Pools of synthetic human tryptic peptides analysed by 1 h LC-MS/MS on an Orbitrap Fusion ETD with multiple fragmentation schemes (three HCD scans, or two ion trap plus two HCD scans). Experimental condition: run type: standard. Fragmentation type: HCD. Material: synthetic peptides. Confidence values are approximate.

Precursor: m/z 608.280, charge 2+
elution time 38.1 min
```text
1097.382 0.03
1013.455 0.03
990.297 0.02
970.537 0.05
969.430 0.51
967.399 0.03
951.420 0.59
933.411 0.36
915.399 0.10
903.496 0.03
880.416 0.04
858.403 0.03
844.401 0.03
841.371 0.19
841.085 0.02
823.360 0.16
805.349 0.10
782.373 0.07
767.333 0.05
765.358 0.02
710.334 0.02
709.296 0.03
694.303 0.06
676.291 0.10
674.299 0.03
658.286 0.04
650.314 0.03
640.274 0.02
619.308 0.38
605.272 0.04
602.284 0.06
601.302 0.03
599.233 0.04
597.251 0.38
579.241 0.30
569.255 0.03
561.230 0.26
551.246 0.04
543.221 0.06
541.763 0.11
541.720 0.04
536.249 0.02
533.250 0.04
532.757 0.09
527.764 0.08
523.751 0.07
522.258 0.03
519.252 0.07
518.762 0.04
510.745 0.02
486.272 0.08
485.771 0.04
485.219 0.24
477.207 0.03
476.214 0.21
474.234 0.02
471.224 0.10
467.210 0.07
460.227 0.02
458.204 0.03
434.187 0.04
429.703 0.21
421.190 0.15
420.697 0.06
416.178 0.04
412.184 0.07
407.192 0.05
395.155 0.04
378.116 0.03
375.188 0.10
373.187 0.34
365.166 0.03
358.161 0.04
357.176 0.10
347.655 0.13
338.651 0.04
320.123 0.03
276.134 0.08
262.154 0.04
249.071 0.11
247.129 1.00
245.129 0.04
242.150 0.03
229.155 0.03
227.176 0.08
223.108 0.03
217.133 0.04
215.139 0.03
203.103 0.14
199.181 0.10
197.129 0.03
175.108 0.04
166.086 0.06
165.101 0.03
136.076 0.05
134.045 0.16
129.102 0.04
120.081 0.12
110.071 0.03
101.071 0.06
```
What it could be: {"TTGSSYPFQLD": "very strong"}
Modifications: none
Explained intensity: 56%
Order not shown by the fragments: G3-S5
Annotation:
m/z 134.045: y1
m/z 247.129: y2
m/z 375.188: y3
m/z 522.258: y4
m/z 619.308: y5
m/z 782.373: y6
m/z 1013.455: y9
m/z 203.103: b2
m/z 434.187: b5
m/z 597.251: b6
m/z 694.303: b7
m/z 841.371: b8
m/z 969.430: b9
m/z 357.176: y3-H2O
m/z 358.161: y3-NH3
m/z 601.302: y5-H2O
m/z 602.284: y5-NH3
m/z 416.178: b5-H2O
m/z 579.241: b6-H2O
m/z 676.291: b7-H2O
m/z 823.360: b8-H2O
m/z 951.420: b9-H2O
m/z 175.108: a2
m/z 569.255: a6
m/z 217.133: internal PF-CO
m/z 242.150: internal QL
m/z 245.129: internal PF
m/z 276.134: internal FQ
m/z 373.187: internal PFQ
m/z 395.155: internal GSSY
m/z 486.272: internal PFQL
m/z 536.249: internal YPFQ
m/z 101.071: Q immonium
m/z 120.081: F immonium
m/z 136.076: Y immonium